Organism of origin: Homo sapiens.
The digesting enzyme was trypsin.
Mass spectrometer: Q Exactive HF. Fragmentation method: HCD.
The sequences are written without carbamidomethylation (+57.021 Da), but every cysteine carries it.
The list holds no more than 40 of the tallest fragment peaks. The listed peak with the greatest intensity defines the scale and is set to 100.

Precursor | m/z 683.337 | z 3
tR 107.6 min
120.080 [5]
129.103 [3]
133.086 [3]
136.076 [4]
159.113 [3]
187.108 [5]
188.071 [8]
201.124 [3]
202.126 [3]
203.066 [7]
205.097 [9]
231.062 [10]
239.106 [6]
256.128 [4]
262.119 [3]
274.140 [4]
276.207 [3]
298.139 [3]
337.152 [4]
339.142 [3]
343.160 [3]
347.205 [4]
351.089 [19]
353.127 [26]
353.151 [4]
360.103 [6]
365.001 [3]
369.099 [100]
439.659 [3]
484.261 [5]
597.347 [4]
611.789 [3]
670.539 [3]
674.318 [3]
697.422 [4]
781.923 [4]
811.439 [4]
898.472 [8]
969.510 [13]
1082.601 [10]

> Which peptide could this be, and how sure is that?
#1 DDEFSVSSVLASDVIHATR 0.99

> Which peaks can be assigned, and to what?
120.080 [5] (imm F)
129.103 [3] (?)
133.086 [3] (?)
136.076 [4] (?)
159.113 [3] (?)
187.108 [5] (?)
188.071 [8] (?)
201.124 [3] (?)
202.126 [3] (?)
203.066 [7] (a2+)
205.097 [9] (?)
231.062 [10] (b2+)
239.106 [6] (?)
256.128 [4] (int. SVS-H2O)
262.119 [3] (?)
274.140 [4] (int. SVS)
276.207 [3] (?)
298.139 [3] (?)
337.152 [4] (?)
339.142 [3] (?)
343.160 [3] (?)
347.205 [4] (y3+)
351.089 [19] (?)
353.127 [26] (?)
353.151 [4] (?)
360.103 [6] (b3+)
365.001 [3] (?)
369.099 [100] (?)
439.659 [3] (?)
484.261 [5] (y4+)
597.347 [4] (y5+)
611.789 [3] (?)
670.539 [3] (?)
674.318 [3] (?)
697.422 [4] (?)
781.923 [4] (?)
811.439 [4] (y7+)
898.472 [8] (y8+)
969.510 [13] (y9+)
1082.601 [10] (y10+)

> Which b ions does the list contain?
b2 and b3.

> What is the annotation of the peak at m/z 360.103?
What appears at m/z 360.103 is b3+, namely the first 3 residues (DDE), charge 1+.

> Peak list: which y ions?
y3, y4, y5, y7, y8, y9 and y10.